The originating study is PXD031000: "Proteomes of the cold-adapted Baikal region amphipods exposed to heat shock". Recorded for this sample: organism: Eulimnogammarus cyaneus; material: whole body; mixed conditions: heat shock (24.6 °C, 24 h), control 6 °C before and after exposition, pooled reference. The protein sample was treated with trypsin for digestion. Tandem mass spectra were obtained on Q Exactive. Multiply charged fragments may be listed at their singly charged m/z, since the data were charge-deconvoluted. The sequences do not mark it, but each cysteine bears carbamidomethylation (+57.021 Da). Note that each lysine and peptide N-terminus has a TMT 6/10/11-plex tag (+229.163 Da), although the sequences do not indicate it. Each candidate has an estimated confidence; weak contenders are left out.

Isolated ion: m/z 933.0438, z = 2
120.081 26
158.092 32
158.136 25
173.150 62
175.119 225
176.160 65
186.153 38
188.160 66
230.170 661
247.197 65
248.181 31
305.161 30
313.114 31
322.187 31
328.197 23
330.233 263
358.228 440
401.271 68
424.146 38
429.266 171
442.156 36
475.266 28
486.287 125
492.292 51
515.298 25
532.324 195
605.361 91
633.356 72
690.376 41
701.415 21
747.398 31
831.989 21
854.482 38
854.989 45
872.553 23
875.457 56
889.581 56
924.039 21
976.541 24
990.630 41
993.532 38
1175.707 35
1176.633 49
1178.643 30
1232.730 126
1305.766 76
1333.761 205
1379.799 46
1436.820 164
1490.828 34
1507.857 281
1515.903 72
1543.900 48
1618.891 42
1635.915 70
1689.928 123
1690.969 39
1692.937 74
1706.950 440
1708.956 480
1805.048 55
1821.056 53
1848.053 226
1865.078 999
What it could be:
#1 QAGFGGQTKPIFR, firm
Modifications: only the fixed ones
Molecular formula: C80[13C]8H139N21[15N]2O21
Monoisotopic mass: 1864.0725 Da
Backbone bonds with an ion: 11 of 12
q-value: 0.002
Stretches of unproven order: P10-I11
Labelled peaks: 120.081 is immonium F, 158.092 is y1-NH3, 175.119 is y1, 230.170 is tag ion, 305.161 is y2-NH3, 322.187 is y2, 330.233 is a1, 358.228 is b1, 401.271 is a2, 429.266 is b2, 486.287 is b3, 515.298 is y4-NH3, 532.324 is y4, 605.361 is a4, 633.356 is b4, 690.376 is b5, 747.398 is b6, 872.553 is y5-NH3, 875.457 is b7, 889.581 is y5, 924.039 is precursor-H2O 2+, 990.630 is y6, 1175.707 is y8, 1232.730 is y9, 1305.766 is a9, 1333.761 is b9, 1379.799 is y10, 1436.820 is y11, 1490.828 is y12-NH3, 1507.857 is y12, 1515.903 is a11, 1543.900 is b11, 1690.969 is b12, 1865.078 is precursor